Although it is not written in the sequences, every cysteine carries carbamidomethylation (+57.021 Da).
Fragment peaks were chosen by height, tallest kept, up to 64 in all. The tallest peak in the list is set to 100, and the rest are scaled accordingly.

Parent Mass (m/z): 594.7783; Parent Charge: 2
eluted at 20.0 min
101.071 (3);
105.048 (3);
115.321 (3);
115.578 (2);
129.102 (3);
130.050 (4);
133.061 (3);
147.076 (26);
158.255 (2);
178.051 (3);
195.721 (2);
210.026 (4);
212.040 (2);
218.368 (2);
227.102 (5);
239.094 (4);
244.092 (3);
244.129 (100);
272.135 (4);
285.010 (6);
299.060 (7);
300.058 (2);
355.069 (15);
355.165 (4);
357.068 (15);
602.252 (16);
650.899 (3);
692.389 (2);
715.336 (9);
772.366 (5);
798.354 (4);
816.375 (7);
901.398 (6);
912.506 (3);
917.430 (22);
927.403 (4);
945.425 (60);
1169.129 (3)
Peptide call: SRNEDITEPQ
Confidence: toss-up
Other candidates: SNREDITEPQ (toss-up)
Matched peaks for the leading candidate: 101.071 imm Q, 130.050 y1-NH3, 147.076 y1, 227.102 y2-NH3, 244.092 internal NE, 244.129 y2, 355.165 y3-H2O, 602.252 b5, 715.336 b6, 917.430 a8, 945.425 b8

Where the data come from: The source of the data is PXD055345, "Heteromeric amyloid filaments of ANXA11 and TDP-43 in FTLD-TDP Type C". Biological source: Homo sapiens. Recorded for this sample: material: prefrontal cortex, sarkosyl-insoluble filament extract; clinical group: FTLD-TDP type C; extract: sarkosyl-insoluble, chymotrypsin digest; fraction: 5. enzyme=chymotrypsin. The spectra come from Q Exactive Plus, and fragmentation was by HCD.